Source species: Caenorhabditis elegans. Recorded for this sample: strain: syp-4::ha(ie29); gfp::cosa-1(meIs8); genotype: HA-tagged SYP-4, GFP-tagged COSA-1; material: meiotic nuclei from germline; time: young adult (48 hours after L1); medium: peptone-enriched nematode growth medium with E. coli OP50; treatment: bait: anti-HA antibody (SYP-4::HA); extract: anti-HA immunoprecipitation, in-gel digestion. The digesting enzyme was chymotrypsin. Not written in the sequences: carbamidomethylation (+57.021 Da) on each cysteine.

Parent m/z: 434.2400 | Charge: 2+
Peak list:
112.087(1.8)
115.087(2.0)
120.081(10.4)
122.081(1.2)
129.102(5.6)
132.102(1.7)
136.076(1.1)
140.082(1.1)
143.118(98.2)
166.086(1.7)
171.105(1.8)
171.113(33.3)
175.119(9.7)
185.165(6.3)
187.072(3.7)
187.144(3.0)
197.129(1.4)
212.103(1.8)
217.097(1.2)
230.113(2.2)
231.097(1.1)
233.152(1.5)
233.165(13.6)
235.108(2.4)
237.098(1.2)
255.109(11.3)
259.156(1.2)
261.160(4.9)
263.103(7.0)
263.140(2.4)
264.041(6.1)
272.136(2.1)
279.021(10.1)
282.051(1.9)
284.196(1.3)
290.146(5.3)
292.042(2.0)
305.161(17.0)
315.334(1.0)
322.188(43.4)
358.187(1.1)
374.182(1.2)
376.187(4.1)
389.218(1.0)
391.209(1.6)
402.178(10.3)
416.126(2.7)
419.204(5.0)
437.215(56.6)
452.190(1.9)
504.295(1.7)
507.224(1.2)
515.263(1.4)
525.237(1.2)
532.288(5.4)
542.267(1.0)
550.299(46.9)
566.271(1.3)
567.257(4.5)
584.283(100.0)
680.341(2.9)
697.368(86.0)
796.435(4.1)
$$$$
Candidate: AVIFDRF
Estimated probability: 0.99
Chemical formula: C42H62N10O10
Calculated monoisotopic mass: 866.4650 Da
Precursor error: +0.5 ppm
Cleavages seen: 6 of 6
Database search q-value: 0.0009
Protein: Mitochondrial prohibitin complex protein 1 (phb-1, Q9BKU4)
Neutral mass: 866.465 Da
Residues whose order the peaks leave open: none
Annotated peaks:
112.09	Imm-R-NH3
120.08	Imm-F
143.12	a2
166.09	y1
171.11	b2
233.17	int. IF-CO
235.11	int. FD-CO
261.16	int. IF
263.10	int. FD
272.14	int. DR
284.20	b3
305.16	y2-NH3
322.19	y2
376.19	int. IFD
419.20	y3-H2O
437.22	y3
532.29	int. IFDR
566.27	y4-H2O
567.26	y4-NH3
584.28	y4
680.34	y5-NH3
697.37	y5
796.44	y6